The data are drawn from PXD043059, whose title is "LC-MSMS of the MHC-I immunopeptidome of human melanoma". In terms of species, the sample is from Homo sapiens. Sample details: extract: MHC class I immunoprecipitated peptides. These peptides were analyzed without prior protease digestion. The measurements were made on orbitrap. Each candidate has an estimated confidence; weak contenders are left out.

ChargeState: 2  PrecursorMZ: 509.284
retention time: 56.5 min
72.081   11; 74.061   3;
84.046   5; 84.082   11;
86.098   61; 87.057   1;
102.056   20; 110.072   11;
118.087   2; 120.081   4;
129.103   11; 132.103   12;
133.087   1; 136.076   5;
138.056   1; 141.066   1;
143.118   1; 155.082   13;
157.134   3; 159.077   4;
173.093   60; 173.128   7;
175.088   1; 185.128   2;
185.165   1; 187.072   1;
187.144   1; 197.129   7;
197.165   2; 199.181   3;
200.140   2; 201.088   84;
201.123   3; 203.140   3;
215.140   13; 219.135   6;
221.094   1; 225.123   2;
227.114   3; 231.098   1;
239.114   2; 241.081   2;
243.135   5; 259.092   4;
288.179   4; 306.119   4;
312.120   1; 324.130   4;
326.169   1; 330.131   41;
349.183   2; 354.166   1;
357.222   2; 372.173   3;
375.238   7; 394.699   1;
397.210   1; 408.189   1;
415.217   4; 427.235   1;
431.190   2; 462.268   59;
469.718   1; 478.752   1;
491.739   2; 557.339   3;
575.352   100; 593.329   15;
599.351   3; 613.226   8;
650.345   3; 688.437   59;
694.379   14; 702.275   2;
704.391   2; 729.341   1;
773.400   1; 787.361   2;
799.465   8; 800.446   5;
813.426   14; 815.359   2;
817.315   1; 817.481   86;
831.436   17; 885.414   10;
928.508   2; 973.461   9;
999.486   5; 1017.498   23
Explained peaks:
132.103  y1
219.135  y2
375.238  y3
462.268  y4
575.352  y5
288.179  y5^2
688.437  y6
817.481  y7
201.088  b2
330.131  b3
201.123  y2-H2O
357.222  y3-H2O
557.339  y5-H2O
799.465  y7-H2O
800.446  y7-NH3
928.508  y8-H2O
312.120  b3-H2O
173.093  a2
215.140  EI-CO internal
225.123  EI-H2O internal
231.098  EE-CO internal
241.081  EE-H2O internal
243.135  EI internal
259.092  EE internal
84.046  imm. E-H2O
86.098  imm. L/I
102.056  imm. E
Peptide: AEEILSRSI, probability 0.99
PTMs: none | Elemental formula: C43H76N12O16 | Calculated monoisotopic mass: 1016.5502 Da | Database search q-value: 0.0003 | Source protein: Cholinesterase (BCHE, P06276) | Residues: 487-495 | Measured neutral mass: 1016.553 Da